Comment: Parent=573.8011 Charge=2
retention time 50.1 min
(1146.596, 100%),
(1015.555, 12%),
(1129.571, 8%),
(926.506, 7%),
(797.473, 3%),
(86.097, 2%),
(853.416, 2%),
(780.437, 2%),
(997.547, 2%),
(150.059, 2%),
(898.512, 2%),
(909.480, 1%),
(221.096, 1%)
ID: RIRELEEAM (more likely than not) / RLERELEAM (less likely)
The evidence is split between these peptides.
Measured neutral mass: 1145.588 Da
Assignments, taking the likeliest candidate: {"y1+": 150.059, "y2+": 221.096, "b6+": 797.473, "b7+": 926.506, "b8+": 997.547, "b6-NH3+": 780.437, "b7-NH3+": 909.480, "a7+": 898.512, "parent+": 1146.596, "L/I immonium": 86.097}

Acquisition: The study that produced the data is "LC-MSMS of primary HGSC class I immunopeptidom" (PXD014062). The sample was sourced from Homo sapiens. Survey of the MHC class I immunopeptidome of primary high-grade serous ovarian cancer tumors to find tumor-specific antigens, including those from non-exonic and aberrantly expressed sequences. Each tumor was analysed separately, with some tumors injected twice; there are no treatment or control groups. Sample conditions: material: ovarian tumor tissue; clinical group: high-grade serous ovarian carcinoma; extract: MHC class I immunoprecipitated peptides (W6/32). The peptides were analyzed without enzymatic digestion. Instrument used: Q Exactive HF.